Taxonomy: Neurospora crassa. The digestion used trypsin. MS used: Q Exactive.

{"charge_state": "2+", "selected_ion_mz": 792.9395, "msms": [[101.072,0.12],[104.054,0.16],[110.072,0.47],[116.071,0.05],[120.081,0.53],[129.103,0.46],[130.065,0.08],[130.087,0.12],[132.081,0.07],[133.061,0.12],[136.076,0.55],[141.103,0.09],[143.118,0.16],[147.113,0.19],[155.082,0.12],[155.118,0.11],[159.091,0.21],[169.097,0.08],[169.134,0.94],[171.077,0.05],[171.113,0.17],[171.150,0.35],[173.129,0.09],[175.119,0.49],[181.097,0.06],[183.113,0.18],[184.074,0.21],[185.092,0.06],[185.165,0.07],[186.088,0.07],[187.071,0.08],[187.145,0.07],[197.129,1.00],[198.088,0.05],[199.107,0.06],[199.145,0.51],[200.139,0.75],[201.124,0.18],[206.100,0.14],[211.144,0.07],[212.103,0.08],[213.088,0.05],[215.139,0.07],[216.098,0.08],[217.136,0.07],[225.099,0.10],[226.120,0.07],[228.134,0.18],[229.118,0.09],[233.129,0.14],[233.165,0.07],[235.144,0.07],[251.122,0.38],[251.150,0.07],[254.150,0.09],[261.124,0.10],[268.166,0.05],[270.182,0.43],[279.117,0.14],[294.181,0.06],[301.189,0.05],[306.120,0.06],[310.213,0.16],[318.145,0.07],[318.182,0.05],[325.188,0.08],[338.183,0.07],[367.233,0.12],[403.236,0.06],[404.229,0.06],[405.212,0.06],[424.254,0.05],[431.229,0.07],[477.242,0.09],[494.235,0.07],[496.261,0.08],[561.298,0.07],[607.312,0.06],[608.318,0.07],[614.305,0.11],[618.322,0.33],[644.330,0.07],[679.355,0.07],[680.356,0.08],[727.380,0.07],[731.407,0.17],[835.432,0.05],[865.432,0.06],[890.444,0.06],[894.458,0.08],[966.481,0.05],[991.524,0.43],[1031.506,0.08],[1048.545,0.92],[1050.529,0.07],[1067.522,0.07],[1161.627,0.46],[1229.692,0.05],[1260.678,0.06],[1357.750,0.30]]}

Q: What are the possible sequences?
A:
#1 NIPVIGPYIGTAVDR - 99%

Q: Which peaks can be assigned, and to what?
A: y10+ 1048.545 | a2+ 200.139 | immonium Y 136.076 | y1+ 175.119 | y11+ 1161.627 | internal-VIG 270.182 | y9+ 991.524 | y6+ 618.322 | y13+ 1357.750 | b2+ 228.134 | y7+ 731.407 | internal-IPV 310.213 | internal-PVIG 367.233 | y8+ 894.458 | y10-NH3+ 1031.506 | y9++ 496.261 | b3+ 325.188 | y5+ 561.298 | internal-IGPY 431.229 | internal-GPY 318.145 | y12+ 1260.678 | internal-IGP 268.166 | b4+ 424.254

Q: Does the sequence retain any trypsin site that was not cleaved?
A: Missed cleavages: none.

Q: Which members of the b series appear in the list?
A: b2, b3 and b4.

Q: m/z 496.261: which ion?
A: The m/z 496.261 peak is y9++, meaning the last 9 residues (PYIGTAVDR), charge 2+.